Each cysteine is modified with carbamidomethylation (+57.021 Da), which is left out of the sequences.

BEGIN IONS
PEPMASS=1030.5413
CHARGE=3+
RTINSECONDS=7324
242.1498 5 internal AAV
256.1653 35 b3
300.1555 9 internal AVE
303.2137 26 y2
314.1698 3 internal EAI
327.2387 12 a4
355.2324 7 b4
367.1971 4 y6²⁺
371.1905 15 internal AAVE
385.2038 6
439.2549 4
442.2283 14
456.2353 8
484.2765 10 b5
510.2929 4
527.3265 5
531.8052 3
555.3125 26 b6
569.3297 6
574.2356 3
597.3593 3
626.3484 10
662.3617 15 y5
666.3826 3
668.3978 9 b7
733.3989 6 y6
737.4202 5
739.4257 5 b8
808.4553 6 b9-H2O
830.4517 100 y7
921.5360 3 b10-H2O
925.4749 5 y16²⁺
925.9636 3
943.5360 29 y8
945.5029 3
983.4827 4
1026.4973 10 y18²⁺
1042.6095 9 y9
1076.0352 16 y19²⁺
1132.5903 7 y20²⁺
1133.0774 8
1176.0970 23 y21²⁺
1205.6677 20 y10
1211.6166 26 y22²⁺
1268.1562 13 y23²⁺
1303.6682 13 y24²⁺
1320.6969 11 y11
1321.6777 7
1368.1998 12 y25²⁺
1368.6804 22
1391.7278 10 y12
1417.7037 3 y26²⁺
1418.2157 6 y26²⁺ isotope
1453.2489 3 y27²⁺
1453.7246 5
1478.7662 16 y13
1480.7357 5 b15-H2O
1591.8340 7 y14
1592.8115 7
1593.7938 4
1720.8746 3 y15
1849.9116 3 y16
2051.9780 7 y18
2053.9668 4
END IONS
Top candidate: IAAVEAIASLVSDEELSADYVIPAPFDKR
Match probability: 0.99
Lower-ranked matches: none found
Modifications: none; Monoisotopic mass: 3088.5968 Da; Precursor error: +1.7 ppm; Matched intensity: 80%; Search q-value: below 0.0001; From protein: NADP-dependent malic enzyme (Conversion of malate into pyruvate) (BATR1942_12395, A0ABN3ZC88); Position in protein: 342-370; Residues the ladder does not order: I1-A2, S12-D13, P25-D27, K28-R29

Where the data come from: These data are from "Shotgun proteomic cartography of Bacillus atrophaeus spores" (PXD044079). Sample species: Bacillus atrophaeus ATCC 9372. Shotgun proteomics was used to catalogue the proteome of Bacillus atrophaeus spores, a biological indicator used to test decontamination procedures. Four spore protein samples were analysed. Recorded for this sample: strain: ATCC 9372; material: spores; extract: SDS-PAGE single band, trypsin digest. The digestion used trypsin. MS/MS acquired on Q Exactive HF.